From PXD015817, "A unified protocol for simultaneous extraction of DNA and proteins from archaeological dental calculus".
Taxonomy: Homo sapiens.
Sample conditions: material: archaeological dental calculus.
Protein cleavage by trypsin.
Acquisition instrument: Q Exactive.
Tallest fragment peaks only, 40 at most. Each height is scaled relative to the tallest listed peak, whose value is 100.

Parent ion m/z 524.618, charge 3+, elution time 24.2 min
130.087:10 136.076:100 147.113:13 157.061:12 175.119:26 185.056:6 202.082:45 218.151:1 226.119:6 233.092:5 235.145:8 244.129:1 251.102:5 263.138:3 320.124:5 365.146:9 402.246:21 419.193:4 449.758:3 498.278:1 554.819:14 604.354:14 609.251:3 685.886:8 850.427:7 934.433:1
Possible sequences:
  SNYVLKGHRDVQR, near certain
PTMs: none; Elemental formula: C67H110N24O20; Intensity explained: 79%; Cleavages seen: 6 of 12; Protein: Peptidoglycan recognition protein 1 (PGLYRP1, O75594); Taxon: Homo sapiens; Stretches of unproven order: S1-N2, K6-D10, V11-Q12
Explained peaks: 136.076 = Imm-Y, 175.119 = y1+, 185.056 = b2-NH3+, 202.082 = b2+, 235.145 = internal YV-CO, 263.138 = internal YV, 365.146 = b3+, 402.246 = y3+, 498.278 = y8++, 554.819 = y9++, 604.354 = y10++, 685.886 = y11++, 850.427 = y7-NH3+